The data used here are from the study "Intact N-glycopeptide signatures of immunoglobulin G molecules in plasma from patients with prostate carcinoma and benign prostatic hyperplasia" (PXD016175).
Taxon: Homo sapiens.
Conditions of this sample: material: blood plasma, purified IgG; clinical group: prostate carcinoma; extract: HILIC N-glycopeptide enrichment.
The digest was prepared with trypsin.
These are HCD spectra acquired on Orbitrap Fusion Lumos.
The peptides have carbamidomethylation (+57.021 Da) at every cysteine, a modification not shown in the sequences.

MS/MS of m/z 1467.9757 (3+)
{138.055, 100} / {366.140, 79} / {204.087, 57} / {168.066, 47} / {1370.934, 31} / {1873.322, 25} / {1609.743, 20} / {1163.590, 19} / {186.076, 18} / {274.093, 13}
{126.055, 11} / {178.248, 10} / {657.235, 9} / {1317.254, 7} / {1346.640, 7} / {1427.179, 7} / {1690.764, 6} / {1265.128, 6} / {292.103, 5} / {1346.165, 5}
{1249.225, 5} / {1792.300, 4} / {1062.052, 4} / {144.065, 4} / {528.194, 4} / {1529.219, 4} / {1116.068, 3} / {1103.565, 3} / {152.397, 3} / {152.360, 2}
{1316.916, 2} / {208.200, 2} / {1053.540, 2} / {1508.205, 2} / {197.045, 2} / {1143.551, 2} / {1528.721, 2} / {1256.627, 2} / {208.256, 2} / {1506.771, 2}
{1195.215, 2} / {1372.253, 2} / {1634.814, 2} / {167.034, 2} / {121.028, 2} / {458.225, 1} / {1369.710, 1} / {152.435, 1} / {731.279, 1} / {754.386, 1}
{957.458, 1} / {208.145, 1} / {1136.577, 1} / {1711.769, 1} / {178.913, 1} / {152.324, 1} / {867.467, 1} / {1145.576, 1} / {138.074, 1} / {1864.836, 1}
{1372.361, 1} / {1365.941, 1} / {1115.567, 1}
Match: VDKDLQSLEDILHQVEN[Glycan:HexNAc5Hex6NeuAc1]K (0.90)
Molecular formula: C178H293N31O96
Precursor error: +1.2 ppm
Bonds covered: 6 of 17
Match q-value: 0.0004
Protein match: Fibrinogen gamma chain (FGG, P02679)
Protein's organism: Homo sapiens
Neutral mass: 4400.905 Da
Stretches of unproven order: V1-D4, L5-D10, V15-K18
Labelled peaks:
ion	m/z
HexNAc fragment	138.055
HexNAc fragment	144.065
HexNAc-2H2O	168.066
HexNAc-H2O	186.076
HexNAc	204.087
NeuAc-H2O	274.093
NeuAc	292.103
HexHexNAc	366.140
b4	458.225
Hex2HexNAc	528.194
HexHexNAcNeuAc	657.235
y6	754.386
y7	867.467
Y0²⁺	1062.052
b10	1143.551
Y1²⁺	1163.590
b11	1256.627
Y2²⁺	1265.128
Y3²⁺	1346.165
b12	1369.710
Y4²⁺	1427.179
b13	1506.771
Y5²⁺	1508.205
b14	1634.814